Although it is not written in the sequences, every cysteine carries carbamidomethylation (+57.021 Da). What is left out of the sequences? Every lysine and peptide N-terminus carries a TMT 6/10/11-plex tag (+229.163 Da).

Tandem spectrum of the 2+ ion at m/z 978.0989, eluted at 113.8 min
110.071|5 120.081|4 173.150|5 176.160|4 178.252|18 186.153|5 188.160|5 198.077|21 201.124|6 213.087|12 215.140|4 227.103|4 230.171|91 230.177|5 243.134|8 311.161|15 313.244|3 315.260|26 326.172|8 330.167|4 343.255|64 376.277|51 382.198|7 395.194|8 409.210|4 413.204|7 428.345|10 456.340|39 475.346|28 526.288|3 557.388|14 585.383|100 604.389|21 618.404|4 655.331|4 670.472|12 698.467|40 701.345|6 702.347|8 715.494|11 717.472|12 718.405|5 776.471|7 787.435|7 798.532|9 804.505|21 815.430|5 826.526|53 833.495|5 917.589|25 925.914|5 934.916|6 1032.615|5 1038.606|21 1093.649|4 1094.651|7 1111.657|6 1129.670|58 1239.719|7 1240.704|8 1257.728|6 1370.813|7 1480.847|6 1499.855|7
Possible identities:
1. LIEIQPDISLEVK (confidence 0.99)
Modified residues: only the fixed ones; Calculated mass: 1954.1756 Da; Backbone bonds with an ion: 12 of 12; Taxon: Desulfitobacterium hafniense; Stretches of unproven order: none
Labelled peaks:
* 201.12 = int IS
* 213.09 = int PD
* 215.14 = int IE-CO
* 230.17 = whole tag
* 243.13 = int IE
* 315.26 = a(1)
* 326.17 = int PDI
* 330.17 = int SLE
* 343.26 = b(1)
* 376.28 = y(1)
* 413.20 = int PDIS
* 428.35 = a(2)
* 456.34 = b(2)
* 475.35 = y(2)
* 526.29 = int PDISL
* 557.39 = a(3)
* 585.38 = b(3)
* 604.39 = y(3)
* 655.33 = int PDISLE
* 670.47 = a(4)
* 698.47 = b(4)
* 717.47 = y(4)
* 798.53 = a(5)
* 804.51 = y(5)
* 826.53 = b(5)
* 917.59 = y(6)
* 1032.62 = y(7)
* 1038.61 = b(7)
* 1111.66 = y(8)-H2O
* 1129.67 = y(8)
* 1239.72 = y(9)-H2O
* 1240.70 = y(9)-NH3
* 1257.73 = y(9)
* 1370.81 = y(10)
* 1480.85 = b(11)
* 1499.86 = y(11)

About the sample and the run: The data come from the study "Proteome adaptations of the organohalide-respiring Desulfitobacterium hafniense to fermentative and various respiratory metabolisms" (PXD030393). Species sampled: Desulfitobacterium hafniense DCB-2. Sample conditions: strain: DCB-2; material: cells; extract: OFF-Gel peptide fraction; fraction: 01. Digested with trypsin. Fragmentation by HCD; spectra measured on Orbitrap Fusion Lumos.